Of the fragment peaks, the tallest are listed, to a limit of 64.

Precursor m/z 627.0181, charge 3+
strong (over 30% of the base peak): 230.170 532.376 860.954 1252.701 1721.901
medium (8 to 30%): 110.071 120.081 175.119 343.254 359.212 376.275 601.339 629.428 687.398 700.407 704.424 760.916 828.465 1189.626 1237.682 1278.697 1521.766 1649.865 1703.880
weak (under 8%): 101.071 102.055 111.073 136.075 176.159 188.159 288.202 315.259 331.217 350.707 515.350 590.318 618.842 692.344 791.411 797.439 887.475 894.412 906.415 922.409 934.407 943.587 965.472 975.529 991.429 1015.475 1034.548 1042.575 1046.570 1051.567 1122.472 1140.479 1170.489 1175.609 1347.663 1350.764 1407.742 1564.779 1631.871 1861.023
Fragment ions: imm Q at 101.071, imm E at 102.055, imm F at 120.081, intact tag at 230.170, a1 at 331.217, b1 at 359.212, y1 at 376.275, y2-NH3 at 515.350, y2 at 532.376, y8++ at 590.318, b3 at 601.339, y4-NH3 at 687.398, b4 at 700.407, y4 at 704.424, y11++ at 760.916, b5 at 828.465, y6-NH3 at 887.475, b6 at 975.529, y7-NH3 at 1034.548, b7 at 1046.570, y7 at 1051.567, b8 at 1175.609, y9 at 1278.697, b10 at 1347.663, y10 at 1407.742
Sequence: [TMT6plex]-ELEVQFAEGDRK[TMT6plex]
How sure: firm
Mods: a TMT 6/10/11-plex tag on the N-terminus and a TMT 6/10/11-plex tag on K12
Chemical formula: C77[13C]8H137N19[15N]2O26
Theoretical neutral mass: 1878.0253 Da
Error: +3.8 ppm
Intensity explained: 41%
Cleavages seen: 10 of 11
Observed mass: 1878.032 Da
Residues the ladder does not order: G9-D10

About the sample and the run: The sample originates from Nematostella vectensis. Conditions of this sample: material: decellularized mesoglea (extracellular matrix). The digestion used trypsin. Mass spectrometer: Q Exactive.